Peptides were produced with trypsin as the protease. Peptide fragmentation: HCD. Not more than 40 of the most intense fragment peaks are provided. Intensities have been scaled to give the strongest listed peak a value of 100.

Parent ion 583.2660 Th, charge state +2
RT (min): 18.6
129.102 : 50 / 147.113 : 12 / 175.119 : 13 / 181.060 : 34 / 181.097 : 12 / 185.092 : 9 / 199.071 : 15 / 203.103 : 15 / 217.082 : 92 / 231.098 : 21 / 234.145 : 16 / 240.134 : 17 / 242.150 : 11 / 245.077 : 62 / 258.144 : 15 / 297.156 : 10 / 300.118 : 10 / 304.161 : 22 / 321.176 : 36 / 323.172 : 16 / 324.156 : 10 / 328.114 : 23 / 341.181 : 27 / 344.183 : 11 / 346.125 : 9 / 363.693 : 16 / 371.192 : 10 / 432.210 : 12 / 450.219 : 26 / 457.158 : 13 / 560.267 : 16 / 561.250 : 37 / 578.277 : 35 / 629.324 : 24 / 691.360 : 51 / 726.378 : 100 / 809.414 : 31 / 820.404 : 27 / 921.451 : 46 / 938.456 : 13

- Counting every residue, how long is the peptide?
  Length: 10 residues.

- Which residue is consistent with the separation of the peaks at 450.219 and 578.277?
  Difference 128.058, in line with glutamine (Q) (residue mass 128.059).

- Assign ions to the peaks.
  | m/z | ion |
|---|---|
| 129.10 | y1-H2O |
| 147.11 | y1 |
| 203.10 | ET-CO internal |
| 217.08 | a2 |
| 231.10 | ET internal |
| 234.15 | y2 |
| 242.15 | IQ internal |
| 245.08 | b2 |
| 321.18 | y3 |
| 328.11 | b3-H2O |
| 344.18 | TEI internal |
| 346.13 | b3 |
| 371.19 | EIQ internal |
| 432.21 | y4-H2O |
| 450.22 | y4 |
| 457.16 | b4-H2O |
| 560.27 | y5-H2O |
| 561.25 | y5-NH3 |
| 578.28 | y5 |
| 691.36 | y6 |
| 820.40 | y7 |
| 921.45 | y8 |

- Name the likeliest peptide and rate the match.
  DETEIQESSK
P(correct): 99%